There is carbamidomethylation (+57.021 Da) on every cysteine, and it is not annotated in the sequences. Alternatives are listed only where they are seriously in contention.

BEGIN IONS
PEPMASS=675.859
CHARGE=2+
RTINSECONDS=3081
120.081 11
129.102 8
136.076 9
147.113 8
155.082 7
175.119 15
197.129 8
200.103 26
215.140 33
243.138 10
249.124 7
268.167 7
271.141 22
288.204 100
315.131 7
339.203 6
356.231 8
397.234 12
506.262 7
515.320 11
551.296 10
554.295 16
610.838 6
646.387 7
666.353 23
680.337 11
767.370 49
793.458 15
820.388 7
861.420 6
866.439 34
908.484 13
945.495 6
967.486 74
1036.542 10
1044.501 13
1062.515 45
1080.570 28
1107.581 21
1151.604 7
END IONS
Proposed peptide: GAAALTVSEATFGR
Conf.: 0.99
PTMs: none
Theoretical neutral mass: 1349.6939 Da
Bond coverage: 8 of 13
Peak identities:
| m/z | ion |
|---|---|
| 175.119 | y1 |
| 551.296 | y5 |
| 680.337 | y6 |
| 767.370 | y7 |
| 866.439 | y8 |
| 967.486 | y9 |
| 1080.570 | y10 |
| 1151.604 | y11 |
| 200.103 | b3 |
| 271.141 | b4 |
| 120.081 | Imm-F |

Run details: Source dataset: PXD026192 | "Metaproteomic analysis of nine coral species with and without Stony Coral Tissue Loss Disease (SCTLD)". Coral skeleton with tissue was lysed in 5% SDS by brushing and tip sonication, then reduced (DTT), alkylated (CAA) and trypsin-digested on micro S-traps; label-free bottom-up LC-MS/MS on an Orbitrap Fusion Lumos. Sample details: organism: Diploria labyrinthiformis; material: coral nubbin (tissue with skeleton). enzyme=trypsin. The spectra were recorded on Orbitrap Fusion Lumos.